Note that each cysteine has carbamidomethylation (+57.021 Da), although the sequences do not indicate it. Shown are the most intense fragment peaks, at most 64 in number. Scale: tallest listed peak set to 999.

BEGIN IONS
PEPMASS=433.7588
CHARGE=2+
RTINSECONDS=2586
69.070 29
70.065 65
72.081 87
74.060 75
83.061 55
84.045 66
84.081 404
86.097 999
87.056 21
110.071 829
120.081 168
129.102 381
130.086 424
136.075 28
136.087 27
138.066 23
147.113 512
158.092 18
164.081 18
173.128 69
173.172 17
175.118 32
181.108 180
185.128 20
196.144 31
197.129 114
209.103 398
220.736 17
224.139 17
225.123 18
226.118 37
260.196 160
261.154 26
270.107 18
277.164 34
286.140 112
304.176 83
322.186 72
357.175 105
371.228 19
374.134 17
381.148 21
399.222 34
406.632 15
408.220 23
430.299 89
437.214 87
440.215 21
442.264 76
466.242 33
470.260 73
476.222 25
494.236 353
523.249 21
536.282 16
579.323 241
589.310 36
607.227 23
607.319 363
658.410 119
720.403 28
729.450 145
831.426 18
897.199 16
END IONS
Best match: HAIDGLIK
Conf.: very high
Next best: nothing close
PTMs: none
Theoretical neutral mass: 865.5022 Da
Error: +1.0 ppm
Share of listed intensity explained: 81%
Cleavages seen: 7 of 7
Species: Mytilus edulis
What each peak is: 84.081 imm(K-NH3) | 86.097 imm(L/I) | 110.071 imm(H) | 129.102 y1-H2O | 130.086 y1-NH3 | 147.113 y1 | 181.108 a2 | 185.128 AI internal | 209.103 b2 | 260.196 y2 | 286.140 IDG internal | 304.176 b3-H2O | 322.186 b3 | 357.175 AIDG internal | 399.222 IDGL internal | 430.299 y4 | 437.214 b4 | 466.242 a5 | 476.222 b5-H2O | 494.236 b5 | 579.323 a6 | 589.310 b6-H2O | 607.319 b6 | 658.410 y6 | 720.403 b7 | 729.450 y7

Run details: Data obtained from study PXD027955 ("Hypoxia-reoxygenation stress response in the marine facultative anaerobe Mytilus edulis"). In terms of species, the sample is from Mytilus edulis. Recorded for this sample: material: digestive gland mitochondria; extract: phosphoprotein enrichment; treatment: hypoxia-reoxygenation (10 min anoxia, 15 min reoxygenation). The digest was prepared with trypsin. The mass spectrometer used for acquisition was Q Exactive.